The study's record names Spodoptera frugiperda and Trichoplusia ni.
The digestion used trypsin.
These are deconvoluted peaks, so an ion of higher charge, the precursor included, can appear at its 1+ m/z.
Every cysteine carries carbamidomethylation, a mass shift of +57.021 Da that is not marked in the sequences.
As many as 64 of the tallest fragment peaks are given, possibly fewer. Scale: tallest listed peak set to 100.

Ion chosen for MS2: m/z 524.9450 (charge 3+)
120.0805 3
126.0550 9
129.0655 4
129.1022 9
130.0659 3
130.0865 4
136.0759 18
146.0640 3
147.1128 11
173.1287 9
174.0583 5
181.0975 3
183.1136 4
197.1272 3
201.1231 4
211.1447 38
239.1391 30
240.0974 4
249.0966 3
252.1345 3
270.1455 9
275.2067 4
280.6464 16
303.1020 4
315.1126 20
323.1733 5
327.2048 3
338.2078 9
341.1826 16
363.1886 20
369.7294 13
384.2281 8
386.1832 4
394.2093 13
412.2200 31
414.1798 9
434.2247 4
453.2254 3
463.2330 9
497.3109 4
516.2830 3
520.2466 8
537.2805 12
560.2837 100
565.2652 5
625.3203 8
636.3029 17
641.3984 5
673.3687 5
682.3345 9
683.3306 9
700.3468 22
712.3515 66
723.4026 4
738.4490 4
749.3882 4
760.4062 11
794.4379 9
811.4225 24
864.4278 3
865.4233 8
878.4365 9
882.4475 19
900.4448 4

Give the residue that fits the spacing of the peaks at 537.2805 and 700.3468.
The observed gap, 163.0663, agrees with the residue mass of tyrosine (Y), 163.0633.

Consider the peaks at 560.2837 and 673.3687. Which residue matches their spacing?
For a gap of 113.0850, the match is leucine or isoleucine (L/I), with residue mass 113.0841.

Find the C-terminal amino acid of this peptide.
K, lysine.

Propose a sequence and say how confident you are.
QHTGLYLSLPGCVK (confidence 99%)

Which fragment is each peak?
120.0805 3 ?
126.0550 9 ?
129.0655 4 ?
129.1022 9 y_1-18
130.0659 3 ?
130.0865 4 y_1-17
136.0759 18 imm. Y
146.0640 3 ?
147.1128 11 y_1
173.1287 9 ?
174.0583 5 ?
181.0975 3 ?
183.1136 4 ?
197.1272 3 ?
201.1231 4 ?
211.1447 38 ?
239.1391 30 ?
240.0974 4 ?
249.0966 3 b_2-17
252.1345 3 ?
270.1455 9 ?
275.2067 4 ?
280.6464 16 y_5^2
303.1020 4 ?
315.1126 20 internal PGC
323.1733 5 ?
327.2048 3 ?
338.2078 9 ?
341.1826 16 ?
363.1886 20 ?
369.7294 13 ?
384.2281 8 ?
386.1832 4 ?
394.2093 13 ?
412.2200 31 ?
414.1798 9 internal PGCV
434.2247 4 ?
453.2254 3 ?
463.2330 9 y_4
497.3109 4 ?
516.2830 3 ?
520.2466 8 b_5-17
537.2805 12 b_5
560.2837 100 y_5
565.2652 5 ?
625.3203 8 ?
636.3029 17 ?
641.3984 5 ?
673.3687 5 y_6
682.3345 9 b_6-18
683.3306 9 ?
700.3468 22 b_6
712.3515 66 ?
723.4026 4 ?
738.4490 4 ?
749.3882 4 ?
760.4062 11 y_7
794.4379 9 ?
811.4225 24 ?
864.4278 3 ?
865.4233 8 ?
878.4365 9 ?
882.4475 19 b_8-18
900.4448 4 b_8

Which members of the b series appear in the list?
b5, b6 and b8.

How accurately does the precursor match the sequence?
theoretical_mz=524.9449; error=+0.1 ppm.

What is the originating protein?
Endoplasmic reticulum resident protein 29 (LOC113493769, A0A7E5VHB1, Trichoplusia ni), residues 135 to 148.